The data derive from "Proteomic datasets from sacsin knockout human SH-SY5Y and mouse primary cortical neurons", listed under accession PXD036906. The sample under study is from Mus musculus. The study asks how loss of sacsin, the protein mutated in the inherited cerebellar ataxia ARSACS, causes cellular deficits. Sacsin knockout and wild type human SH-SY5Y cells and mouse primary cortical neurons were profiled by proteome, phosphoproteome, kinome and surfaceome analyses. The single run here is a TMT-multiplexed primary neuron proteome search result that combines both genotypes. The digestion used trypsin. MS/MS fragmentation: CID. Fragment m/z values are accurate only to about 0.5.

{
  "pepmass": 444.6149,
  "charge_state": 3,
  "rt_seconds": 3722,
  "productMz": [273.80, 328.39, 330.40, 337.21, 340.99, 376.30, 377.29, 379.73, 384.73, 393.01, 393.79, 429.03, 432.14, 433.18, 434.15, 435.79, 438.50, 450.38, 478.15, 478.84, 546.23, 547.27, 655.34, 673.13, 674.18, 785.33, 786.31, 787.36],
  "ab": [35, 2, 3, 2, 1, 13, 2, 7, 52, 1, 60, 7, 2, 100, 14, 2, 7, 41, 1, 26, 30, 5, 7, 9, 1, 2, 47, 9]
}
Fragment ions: -
Sequence: no reliable match
Measured neutral mass: 1330.823 Da